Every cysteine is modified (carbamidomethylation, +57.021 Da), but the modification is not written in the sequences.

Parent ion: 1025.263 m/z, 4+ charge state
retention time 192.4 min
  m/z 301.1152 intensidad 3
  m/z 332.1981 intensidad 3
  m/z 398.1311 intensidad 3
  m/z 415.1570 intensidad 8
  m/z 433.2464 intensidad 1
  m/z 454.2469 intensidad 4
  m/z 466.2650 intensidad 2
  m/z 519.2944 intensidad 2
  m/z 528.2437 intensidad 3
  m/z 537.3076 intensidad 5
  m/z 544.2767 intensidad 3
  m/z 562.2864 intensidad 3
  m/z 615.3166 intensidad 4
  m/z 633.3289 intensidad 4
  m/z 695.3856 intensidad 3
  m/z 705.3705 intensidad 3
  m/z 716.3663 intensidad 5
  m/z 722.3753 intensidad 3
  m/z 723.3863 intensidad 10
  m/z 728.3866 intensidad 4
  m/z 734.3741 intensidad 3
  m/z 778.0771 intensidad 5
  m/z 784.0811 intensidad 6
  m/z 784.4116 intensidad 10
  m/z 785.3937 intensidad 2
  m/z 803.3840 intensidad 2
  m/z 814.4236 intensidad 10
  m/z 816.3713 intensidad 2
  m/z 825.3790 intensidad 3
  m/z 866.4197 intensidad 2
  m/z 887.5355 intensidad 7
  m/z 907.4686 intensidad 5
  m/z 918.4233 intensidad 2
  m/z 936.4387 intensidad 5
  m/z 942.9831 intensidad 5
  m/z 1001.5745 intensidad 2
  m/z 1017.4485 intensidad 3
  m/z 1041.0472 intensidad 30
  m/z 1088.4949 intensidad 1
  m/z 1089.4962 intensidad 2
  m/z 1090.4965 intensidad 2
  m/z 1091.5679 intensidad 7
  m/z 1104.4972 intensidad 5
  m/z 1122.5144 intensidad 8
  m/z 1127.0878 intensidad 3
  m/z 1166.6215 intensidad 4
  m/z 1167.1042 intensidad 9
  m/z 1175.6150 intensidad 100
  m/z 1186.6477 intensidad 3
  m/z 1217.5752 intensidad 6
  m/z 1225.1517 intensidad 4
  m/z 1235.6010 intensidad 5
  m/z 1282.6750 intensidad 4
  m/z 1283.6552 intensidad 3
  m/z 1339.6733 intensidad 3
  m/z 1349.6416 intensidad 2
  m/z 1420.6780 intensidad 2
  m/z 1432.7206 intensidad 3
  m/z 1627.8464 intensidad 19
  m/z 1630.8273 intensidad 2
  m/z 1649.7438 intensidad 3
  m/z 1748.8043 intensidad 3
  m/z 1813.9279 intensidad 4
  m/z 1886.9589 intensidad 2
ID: LFATEATSDWLNANN(deam)VPATPVAWPSQEGQNPSLSSIRK, probability 0.70 / LFATEATSDWLNAN(deam)NVPATPVAWPSQEGQNPSLSSIRK, probability 0.25
Source protein: Carbamoyl-phosphate synthase [ammonia], mitochondrial (Cps1, Q8C196); Location: 1388-1425
Assignments (best match): 301.1152 is internal-ANN(deam); 332.1981 is b3; 415.1570 is internal-NANN(deam); 433.2464 is b4; 454.2469 is internal-PVAW; 466.2650 is internal-PATPV; 537.3076 is internal-PATPVA; 544.2767 is b5-18; 562.2864 is b5; 615.3166 is b6-18; 633.3289 is b6; 716.3663 is b7-18; 722.3753 is y13^2; 734.3741 is b7; 784.0811 is y22^3; 784.4116 is y22^3+i; 814.4236 is y15^2; 887.5355 is y8; 907.4686 is y16^2; 918.4233 is b9-18; 936.4387 is b9; 942.9831 is y17^2; 1001.5745 is y9; 1041.0472 is y19^2; 1091.5679 is y20^2; 1104.4972 is b10-18; 1122.5144 is b10; 1127.0878 is y21^2; 1166.6215 is y22-18^2; 1167.1042 is y22-17^2; 1175.6150 is y22^2; 1186.6477 is y11; 1217.5752 is b11-18; 1225.1517 is y23^2; 1235.6010 is b11; 1282.6750 is y24^2; 1339.6733 is y25^2; 1349.6416 is b12; 1420.6780 is b13; 1627.8464 is y15; 1630.8273 is y30-17^2; 1649.7438 is b15; 1748.8043 is b16; 1813.9279 is y16

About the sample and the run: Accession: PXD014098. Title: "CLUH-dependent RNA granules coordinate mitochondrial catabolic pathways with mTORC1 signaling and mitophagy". organism=Mus musculus. Experimental condition: material: primary hepatocytes; genotype: liver-specific Cluh knockout. Cleavage enzyme: trypsin. Acquired on Q Exactive with HCD.